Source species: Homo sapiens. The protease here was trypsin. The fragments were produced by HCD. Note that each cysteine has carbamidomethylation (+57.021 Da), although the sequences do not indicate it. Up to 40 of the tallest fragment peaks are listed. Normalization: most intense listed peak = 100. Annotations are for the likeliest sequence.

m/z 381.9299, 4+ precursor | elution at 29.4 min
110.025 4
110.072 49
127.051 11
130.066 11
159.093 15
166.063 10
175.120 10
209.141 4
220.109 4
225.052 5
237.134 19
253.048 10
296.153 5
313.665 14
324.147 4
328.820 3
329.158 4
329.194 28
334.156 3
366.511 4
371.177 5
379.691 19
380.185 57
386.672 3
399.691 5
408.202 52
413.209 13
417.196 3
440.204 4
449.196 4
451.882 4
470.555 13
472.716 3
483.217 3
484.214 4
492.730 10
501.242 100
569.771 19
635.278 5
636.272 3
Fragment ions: y1 +R = 175.120, y3 +PG = 329.194, y6++ +NCR = 380.185, y11+++ = 451.882, immonium H = 110.072, immonium W = 159.093
Candidates, best first:
1) NGDVHWGNCRPGR - strong, 90%
Modified residues: only the fixed ones
Monoisotopic mass: 1523.6800 Da
Mass error: +6.9 ppm
Cleavages seen: 4 of 12
Order taken from the database: N1-G2, D3-G7, N8-R10, P11-G12